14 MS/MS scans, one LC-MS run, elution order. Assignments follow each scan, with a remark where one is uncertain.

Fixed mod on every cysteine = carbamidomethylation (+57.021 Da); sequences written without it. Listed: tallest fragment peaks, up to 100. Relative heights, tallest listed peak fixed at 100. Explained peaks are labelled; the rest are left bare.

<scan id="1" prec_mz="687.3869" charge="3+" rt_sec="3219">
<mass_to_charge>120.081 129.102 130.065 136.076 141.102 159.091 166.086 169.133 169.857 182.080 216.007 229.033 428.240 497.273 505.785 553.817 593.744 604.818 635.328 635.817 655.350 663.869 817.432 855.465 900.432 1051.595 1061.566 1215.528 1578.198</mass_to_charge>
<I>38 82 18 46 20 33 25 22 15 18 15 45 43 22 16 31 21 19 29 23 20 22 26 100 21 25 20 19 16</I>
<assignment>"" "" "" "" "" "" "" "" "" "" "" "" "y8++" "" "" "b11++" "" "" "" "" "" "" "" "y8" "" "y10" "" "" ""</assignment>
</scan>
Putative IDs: {"KPTKPAASDLPVPAEGVRNI": "60%"}
Measured neutral mass: 2059.139 Da

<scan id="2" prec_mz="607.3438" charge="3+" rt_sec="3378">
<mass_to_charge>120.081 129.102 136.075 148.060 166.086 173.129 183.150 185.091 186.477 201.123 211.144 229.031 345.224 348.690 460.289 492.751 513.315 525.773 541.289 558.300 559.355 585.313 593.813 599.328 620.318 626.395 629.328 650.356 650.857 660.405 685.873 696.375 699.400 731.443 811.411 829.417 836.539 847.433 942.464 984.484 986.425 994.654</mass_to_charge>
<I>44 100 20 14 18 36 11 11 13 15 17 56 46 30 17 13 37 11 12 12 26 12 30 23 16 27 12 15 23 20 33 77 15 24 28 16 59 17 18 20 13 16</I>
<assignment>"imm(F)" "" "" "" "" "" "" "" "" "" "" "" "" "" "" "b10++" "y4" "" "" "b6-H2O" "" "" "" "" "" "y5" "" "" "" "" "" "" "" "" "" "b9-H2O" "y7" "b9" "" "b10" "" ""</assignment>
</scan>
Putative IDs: {"KGTAAFSPSHPLLPLRQ": "90%"}
Backbone bonds with an ion: 4 of 16; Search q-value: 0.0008; Protein match: Calmodulin-regulated spectrin-associated protein 1 (CAMSAP1, Q5T5Y3); Measured neutral mass: 1819.010 Da; Residues whose order the peaks leave open: K1-S9, P11-L12, P14-Q17

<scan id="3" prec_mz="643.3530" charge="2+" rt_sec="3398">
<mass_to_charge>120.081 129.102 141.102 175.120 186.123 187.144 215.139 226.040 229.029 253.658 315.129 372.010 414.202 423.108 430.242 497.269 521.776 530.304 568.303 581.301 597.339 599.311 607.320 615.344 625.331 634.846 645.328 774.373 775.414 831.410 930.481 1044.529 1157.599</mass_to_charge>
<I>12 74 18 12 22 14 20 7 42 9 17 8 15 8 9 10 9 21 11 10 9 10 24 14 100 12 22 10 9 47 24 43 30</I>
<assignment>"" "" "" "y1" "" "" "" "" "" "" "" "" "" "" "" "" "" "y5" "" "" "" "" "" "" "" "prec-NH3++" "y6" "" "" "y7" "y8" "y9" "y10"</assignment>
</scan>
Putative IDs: {"KLNVWDIGGQR": "99%"}
Backbone bonds with an ion: 7 of 10; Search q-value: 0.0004; Protein match: ADP-ribosylation factor-like protein 3 (ARL3, P36405); Measured neutral mass: 1284.691 Da; Residues whose order the peaks leave open: I7-Q10

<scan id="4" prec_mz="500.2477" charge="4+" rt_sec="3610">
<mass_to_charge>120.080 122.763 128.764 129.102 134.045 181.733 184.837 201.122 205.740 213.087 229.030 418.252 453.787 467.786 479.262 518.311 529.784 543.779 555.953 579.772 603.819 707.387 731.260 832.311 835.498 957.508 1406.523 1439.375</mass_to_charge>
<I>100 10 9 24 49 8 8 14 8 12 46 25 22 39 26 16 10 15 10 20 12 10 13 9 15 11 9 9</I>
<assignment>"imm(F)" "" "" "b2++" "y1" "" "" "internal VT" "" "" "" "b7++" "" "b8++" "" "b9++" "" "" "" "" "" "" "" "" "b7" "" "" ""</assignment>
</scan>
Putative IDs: {"KKRGFAFVTFDDHDTVD": "90%"}
Backbone bonds with an ion: 5 of 16; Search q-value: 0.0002; Protein match: Heterogeneous nuclear ribonucleoprotein A3 (HNRNPA3, P51991); Measured neutral mass: 1996.962 Da; Residues whose order the peaks leave open: R3-F7, F10-V16

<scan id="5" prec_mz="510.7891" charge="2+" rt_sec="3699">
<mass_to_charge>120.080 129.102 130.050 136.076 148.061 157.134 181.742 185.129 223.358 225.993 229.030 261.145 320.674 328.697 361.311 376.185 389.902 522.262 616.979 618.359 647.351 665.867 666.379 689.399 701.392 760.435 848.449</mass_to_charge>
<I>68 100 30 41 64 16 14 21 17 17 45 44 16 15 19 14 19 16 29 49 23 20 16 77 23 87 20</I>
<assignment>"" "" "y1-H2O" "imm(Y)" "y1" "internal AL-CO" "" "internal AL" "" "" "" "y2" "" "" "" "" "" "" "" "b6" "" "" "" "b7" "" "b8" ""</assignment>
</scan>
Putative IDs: {"KAYAALAALE": "90%"}
Backbone bonds with an ion: 4 of 9; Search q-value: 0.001; Protein match: Interleukin enhancer-binding factor 3 (ILF3, Q12906); Measured neutral mass: 1019.564 Da; Residues whose order the peaks leave open: K1-L6

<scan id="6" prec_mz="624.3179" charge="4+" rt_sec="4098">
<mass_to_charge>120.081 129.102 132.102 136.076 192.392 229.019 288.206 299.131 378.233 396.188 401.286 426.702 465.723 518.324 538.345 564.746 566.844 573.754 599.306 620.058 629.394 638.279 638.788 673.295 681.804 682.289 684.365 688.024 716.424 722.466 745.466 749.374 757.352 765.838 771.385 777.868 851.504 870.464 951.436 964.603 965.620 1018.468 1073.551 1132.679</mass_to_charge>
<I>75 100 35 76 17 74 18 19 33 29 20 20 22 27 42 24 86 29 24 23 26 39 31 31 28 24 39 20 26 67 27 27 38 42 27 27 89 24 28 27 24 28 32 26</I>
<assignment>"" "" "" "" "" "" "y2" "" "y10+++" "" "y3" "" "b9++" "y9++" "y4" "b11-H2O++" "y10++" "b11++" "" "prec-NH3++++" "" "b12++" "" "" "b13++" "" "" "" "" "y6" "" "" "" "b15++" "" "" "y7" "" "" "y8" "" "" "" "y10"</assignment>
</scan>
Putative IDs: {"KDERGSAADSEESPAIEAIHLLR": "99%"}
Backbone bonds with an ion: 11 of 22; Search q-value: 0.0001; Protein match: Delta-aminolevulinic acid dehydratase (ALAD, P13716); Measured neutral mass: 2493.242 Da; Residues whose order the peaks leave open: K1-D9, S10-E11, A18-I19, L22-R23

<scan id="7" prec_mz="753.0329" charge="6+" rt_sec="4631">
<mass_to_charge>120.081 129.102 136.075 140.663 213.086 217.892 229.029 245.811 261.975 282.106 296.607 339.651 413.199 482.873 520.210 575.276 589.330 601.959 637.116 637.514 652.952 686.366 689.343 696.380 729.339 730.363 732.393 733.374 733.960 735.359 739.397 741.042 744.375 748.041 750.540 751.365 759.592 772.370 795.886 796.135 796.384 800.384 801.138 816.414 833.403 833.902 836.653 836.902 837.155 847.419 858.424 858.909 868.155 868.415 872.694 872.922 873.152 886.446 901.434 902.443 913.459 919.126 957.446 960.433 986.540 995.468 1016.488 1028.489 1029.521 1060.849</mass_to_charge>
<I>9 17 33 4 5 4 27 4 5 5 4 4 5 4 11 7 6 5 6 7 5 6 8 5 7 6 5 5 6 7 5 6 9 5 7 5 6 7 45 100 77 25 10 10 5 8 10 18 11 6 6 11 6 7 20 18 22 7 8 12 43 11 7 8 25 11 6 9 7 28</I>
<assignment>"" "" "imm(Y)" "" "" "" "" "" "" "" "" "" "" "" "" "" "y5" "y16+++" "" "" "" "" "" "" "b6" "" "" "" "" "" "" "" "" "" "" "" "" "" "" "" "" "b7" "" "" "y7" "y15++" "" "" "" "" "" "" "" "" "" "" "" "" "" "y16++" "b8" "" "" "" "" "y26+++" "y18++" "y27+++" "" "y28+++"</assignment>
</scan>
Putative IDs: {"KLDQEDALLGSYPVDDGCRIHVIDHSGARLGEYEDVSRVE": "90%"}
Backbone bonds with an ion: 11 of 39; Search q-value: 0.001; Protein match: Tubulin-folding cofactor B (TBCB, Q99426); Measured neutral mass: 4512.154 Da; Residues whose order the peaks leave open: K1-D6, L9-Y12, D15-V22, I23-D24, S26-Y33, E34-D35, V36-E40

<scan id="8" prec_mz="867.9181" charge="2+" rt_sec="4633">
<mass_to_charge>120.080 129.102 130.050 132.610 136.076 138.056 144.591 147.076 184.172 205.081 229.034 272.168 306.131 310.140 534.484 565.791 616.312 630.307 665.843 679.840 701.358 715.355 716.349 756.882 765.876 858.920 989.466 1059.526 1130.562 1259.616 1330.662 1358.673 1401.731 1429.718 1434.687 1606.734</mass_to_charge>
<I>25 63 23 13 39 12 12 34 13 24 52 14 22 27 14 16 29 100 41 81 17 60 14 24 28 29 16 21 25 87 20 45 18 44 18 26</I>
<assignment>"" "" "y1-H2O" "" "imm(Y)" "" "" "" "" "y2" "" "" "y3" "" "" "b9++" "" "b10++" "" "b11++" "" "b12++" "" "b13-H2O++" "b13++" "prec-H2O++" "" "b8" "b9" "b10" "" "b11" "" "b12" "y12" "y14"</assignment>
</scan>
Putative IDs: {"KGDYYRYLAEVATGE": "99%"}
Backbone bonds with an ion: 8 of 14; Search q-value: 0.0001; Protein match: 14-3-3 protein gamma (YWHAG, P61981); Measured neutral mass: 1733.822 Da; Residues whose order the peaks leave open: G2-D3, Y4-L8, G14-E15

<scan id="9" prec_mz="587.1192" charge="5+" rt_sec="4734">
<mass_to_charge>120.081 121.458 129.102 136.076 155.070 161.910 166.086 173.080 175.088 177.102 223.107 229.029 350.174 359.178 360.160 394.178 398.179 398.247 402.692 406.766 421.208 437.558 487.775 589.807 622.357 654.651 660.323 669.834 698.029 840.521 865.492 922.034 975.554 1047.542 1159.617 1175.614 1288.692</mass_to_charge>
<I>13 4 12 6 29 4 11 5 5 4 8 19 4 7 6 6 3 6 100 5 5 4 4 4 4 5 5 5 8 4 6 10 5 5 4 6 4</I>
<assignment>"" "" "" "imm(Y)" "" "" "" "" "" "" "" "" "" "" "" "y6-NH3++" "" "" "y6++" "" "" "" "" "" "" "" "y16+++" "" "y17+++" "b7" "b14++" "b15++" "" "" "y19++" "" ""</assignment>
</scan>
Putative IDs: {"KEIKDILIQYDRTLLVADPRRCES": "90%"}
Backbone bonds with an ion: 6 of 23; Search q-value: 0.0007; Protein match: Small ribosomal subunit protein uS9 (RPS16, P62249); Measured neutral mass: 2930.560 Da; Residues whose order the peaks leave open: K1-D5, Q9-L14, V16-D18, P19-S24

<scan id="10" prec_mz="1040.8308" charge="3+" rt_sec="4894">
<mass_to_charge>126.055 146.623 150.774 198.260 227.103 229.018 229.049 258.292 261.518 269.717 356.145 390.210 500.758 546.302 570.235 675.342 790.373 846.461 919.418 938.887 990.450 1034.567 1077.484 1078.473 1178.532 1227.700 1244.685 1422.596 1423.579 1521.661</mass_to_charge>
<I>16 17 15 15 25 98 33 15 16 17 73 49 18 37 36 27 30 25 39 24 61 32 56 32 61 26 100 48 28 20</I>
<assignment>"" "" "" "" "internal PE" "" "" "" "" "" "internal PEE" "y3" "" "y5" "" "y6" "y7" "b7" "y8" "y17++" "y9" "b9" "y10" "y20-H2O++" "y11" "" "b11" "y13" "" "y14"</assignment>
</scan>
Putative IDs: {"KVLDNYLTSPLPEEVDETSAEDEGVSQR": "90%"}
Backbone bonds with an ion: 13 of 27; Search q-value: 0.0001; Protein match: Chloride intracellular channel protein 1 (CLIC1, O00299); Measured neutral mass: 3119.471 Da; Residues whose order the peaks leave open: K1-L7, T8-S9, P10-L11, P12-E14, D16-E17, G24-V25, S26-R28

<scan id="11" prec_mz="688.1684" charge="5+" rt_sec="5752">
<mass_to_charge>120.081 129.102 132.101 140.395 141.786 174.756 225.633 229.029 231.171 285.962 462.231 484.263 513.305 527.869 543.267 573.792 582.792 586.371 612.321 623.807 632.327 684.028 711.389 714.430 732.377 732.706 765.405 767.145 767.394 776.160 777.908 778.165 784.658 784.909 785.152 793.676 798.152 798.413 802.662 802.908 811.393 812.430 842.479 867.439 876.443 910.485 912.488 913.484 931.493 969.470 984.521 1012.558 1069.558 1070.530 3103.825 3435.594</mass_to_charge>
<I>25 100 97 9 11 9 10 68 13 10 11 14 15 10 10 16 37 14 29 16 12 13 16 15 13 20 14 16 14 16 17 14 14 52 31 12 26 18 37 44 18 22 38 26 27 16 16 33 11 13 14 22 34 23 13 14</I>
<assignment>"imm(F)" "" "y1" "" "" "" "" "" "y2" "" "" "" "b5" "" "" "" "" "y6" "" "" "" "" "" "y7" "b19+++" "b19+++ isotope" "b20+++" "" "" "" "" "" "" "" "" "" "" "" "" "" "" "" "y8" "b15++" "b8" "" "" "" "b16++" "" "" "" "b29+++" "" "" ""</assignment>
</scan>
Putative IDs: {"KEVGVYEALKDDSWLKGEFVTTVQQRGAAVI": "90%"}
Backbone bonds with an ion: 11 of 30; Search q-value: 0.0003; Protein match: Malate dehydrogenase, cytoplasmic (MDH1, P40925); Measured neutral mass: 3435.806 Da; Residues whose order the peaks leave open: K1-V5, Y6-A8, L9-L15, G17-F19, T21-V23, R26-A29

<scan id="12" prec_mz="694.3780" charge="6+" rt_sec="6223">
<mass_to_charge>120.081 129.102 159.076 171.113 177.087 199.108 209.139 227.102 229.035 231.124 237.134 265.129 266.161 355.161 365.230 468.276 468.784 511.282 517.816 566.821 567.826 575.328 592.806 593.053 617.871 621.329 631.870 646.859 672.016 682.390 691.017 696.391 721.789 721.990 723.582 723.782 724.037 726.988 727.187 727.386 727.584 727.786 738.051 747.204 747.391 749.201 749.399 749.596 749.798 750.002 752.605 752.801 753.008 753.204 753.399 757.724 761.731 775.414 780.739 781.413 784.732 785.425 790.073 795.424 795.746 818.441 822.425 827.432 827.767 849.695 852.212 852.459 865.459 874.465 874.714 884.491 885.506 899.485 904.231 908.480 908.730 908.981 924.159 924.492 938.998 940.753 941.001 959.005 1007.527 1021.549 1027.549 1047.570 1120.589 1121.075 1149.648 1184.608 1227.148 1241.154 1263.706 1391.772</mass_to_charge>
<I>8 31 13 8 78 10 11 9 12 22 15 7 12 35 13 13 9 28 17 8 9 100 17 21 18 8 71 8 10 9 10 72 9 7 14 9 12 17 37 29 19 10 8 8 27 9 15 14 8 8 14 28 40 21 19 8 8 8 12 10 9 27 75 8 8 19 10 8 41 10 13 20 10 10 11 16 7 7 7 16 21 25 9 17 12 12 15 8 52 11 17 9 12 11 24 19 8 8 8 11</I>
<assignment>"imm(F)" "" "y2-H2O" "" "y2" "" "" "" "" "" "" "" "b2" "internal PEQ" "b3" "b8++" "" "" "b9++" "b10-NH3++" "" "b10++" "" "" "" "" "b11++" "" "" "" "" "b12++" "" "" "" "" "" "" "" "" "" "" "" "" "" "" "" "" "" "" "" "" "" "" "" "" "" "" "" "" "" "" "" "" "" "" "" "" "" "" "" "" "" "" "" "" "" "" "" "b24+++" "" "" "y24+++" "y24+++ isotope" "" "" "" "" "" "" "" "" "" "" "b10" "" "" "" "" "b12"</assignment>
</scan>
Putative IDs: {"KHVPRAVFVDLEPTVIDEVRTGTYRQLFHPEQLITG": "90%"}
Backbone bonds with an ion: 9 of 35; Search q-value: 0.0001; Measured neutral mass: 4160.224 Da; Residues whose order the peaks leave open: K1-H2, P4-F8, P13-Y24, R25-I34, T35-G36

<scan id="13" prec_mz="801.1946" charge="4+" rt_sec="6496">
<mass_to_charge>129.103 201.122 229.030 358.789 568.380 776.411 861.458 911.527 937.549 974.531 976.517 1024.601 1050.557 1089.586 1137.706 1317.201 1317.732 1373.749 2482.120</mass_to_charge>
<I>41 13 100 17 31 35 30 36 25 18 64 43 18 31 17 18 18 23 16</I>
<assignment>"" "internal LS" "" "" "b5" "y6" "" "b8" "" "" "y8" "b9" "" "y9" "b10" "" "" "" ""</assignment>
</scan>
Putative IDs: {"KNVLIVEDIIDTGKTMQTLLSLVRQYNP": "90%"}
Backbone bonds with an ion: 7 of 27; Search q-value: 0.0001; Protein match: Hypoxanthine-guanine phosphoribosyltransferase (HPRT1, P00492); Measured neutral mass: 3200.749 Da; Residues whose order the peaks leave open: K1-I5, V6-D8, D11-L19, S21-L22, V23-P28

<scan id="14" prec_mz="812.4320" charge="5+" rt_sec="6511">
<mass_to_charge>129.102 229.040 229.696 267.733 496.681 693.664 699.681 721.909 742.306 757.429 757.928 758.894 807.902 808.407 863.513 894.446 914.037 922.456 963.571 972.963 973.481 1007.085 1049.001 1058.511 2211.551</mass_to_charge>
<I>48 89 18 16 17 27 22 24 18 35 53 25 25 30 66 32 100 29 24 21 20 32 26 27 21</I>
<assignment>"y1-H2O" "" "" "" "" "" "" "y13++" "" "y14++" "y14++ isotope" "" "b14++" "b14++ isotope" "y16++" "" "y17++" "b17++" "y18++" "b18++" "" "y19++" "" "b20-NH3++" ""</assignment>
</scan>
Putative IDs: {"KVLVDMSRVQDDEVGDGTTSVTVLAAELLREAESLIAK": "60%"}
Measured neutral mass: 4057.124 Da

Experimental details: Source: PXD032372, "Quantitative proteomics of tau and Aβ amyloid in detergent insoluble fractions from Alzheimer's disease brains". The specimen is from Homo sapiens. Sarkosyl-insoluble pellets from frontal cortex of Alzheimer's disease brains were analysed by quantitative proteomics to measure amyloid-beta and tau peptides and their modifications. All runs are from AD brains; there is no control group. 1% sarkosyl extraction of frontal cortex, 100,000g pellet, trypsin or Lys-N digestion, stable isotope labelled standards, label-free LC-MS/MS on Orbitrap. Sample conditions: material: frontal cortex; clinical group: Alzheimer's disease. The peptides come from proteins digested with Lys-N. The mass spectrometer used was Orbitrap Eclipse, with HCD as the fragmentation method.